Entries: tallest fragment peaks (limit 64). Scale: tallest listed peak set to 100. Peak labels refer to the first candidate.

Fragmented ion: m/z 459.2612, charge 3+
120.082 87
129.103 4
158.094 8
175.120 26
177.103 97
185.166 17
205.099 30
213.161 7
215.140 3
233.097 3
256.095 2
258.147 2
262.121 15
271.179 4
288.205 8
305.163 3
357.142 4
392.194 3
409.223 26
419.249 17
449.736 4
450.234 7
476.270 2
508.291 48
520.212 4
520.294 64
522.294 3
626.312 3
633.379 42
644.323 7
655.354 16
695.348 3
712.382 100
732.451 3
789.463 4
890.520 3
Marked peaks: 175.120 (y1), 288.205 (y2), 419.249 (y3), 520.294 (y4), 633.379 (y5), 732.451 (y6), 789.463 (y7), 890.520 (y8), 213.161 (b2), 644.323 (b7), 158.094 (y1-NH3), 271.179 (y2-NH3), 626.312 (b7-H2O), 185.166 (a2), 258.147 (int(IGS))
Ranked matches: {"VIGSETGVITMLR": "99%"}
Mods: none | Chemical formula: C59H106N16O19S | Bond coverage: 9 of 12

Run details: Origin (species): Arabidopsis thaliana. The sample: strain: Col-0; genotype: wild type; material: seedlings (cotyledons); treatment: lincomycin; time: 6 days after sowing; extract: soluble protein fraction. Digestion protease: trypsin. The mass spectrometer was Q Exactive.